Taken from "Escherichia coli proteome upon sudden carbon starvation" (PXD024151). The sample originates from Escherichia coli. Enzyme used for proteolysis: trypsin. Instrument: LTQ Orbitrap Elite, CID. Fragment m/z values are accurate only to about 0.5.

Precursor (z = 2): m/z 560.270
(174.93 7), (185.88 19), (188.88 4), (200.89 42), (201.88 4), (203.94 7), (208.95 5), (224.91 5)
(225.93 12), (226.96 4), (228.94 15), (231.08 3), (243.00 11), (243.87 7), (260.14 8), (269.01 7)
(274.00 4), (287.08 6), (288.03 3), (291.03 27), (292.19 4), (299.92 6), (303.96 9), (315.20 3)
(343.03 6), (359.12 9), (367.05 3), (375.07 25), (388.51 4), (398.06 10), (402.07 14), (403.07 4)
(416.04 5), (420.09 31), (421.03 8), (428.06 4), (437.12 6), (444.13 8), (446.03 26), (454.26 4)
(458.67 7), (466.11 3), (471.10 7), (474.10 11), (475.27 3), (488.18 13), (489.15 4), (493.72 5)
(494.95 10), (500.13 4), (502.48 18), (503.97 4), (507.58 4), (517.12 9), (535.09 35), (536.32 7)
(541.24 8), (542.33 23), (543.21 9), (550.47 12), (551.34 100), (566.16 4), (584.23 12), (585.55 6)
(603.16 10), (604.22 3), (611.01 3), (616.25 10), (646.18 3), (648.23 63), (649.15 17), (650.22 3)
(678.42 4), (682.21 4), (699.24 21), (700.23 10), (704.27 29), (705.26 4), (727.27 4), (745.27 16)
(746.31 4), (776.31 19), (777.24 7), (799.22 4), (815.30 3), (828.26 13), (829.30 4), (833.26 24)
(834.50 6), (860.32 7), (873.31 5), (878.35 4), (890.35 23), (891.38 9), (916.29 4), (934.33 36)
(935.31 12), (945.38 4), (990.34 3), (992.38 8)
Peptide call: NATETEVAER (high)
Monoisotopic mass: 1118.5204 Da
Share of listed intensity explained: 33%
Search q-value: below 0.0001
Organism: Escherichia coli
Measured neutral mass: 1118.525 Da
Order taken from the database: N1-A2
Assigned peaks: y1 +R 174.93, y2 +E 303.96, y3 +A 375.07, y4 +V 474.10, y5 +E 603.16, y6 +T 704.27, y7 +E 833.26, y8 +T 934.33, b2 +NA 185.88, b4 +TE 416.04, b5 +T 517.12, b6 +E 646.18, b7 +V 745.27, b9 +AE 945.38, y7-H2O 815.30, y8-H2O 916.29, b3-H2O 269.01, b4-H2O 398.06, b5-NH3 500.13, b7-H2O 727.27, b8-NH3 799.22, precursor-H2O 2+ 551.34, y4 M+1 475.27, y5 M+1 604.22, y6 M+1 705.26, b7 M+1 746.31, y8 M+1 935.31